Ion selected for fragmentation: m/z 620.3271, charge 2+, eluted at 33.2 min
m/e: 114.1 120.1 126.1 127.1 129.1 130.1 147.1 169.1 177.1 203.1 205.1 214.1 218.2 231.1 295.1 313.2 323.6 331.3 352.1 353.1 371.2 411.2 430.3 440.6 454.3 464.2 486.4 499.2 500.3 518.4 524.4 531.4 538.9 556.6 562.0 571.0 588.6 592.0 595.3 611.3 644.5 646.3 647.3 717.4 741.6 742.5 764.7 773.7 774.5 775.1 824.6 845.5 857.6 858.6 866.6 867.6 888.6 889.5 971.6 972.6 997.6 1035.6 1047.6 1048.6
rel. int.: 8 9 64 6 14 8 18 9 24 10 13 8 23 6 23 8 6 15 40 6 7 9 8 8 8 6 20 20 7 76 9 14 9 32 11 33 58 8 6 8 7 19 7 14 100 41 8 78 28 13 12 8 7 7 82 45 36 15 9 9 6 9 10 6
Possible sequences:
1. GFM(ox)M(ox)PLTVIAK (secure, 99%)
Modifications: oxidation on M3 and oxidation on M4 | Theoretical neutral mass: 1238.6403 Da | Error: -0.5 ppm | Intensity explained: 42% | Bonds covered: 10 of 10 | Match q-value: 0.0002 | Protein's organism: Ruminiclostridium cellulolyticum | Order not fixed by the main ion series: none
Explained peaks: 147.1 (y1), 218.2 (y2), 331.3 (y3), 430.3 (y4), 531.4 (y5), 644.5 (y6), 741.6 (y7), 371.2 (y7++), 888.6 (y8), 1035.6 (y9), 518.4 (y9++), 592.0 (y10++), 205.1 (b2), 352.1 (b3), 499.2 (b4), 129.1 (y1-H2O), 313.2 (y3-H2O), 177.1 (a2), 611.3 (precursor-H2O++), 120.1 (imm(F)), 353.1 (b3 M+1), 500.3 (b4 M+1), 742.5 (y7 M+1), 889.5 (y8 M+1)

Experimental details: Cleavage enzyme: trypsin. How were the spectra acquired? On LTQ Orbitrap Elite, using HCD. The fragment scans are low resolution (about ±0.5 m/z).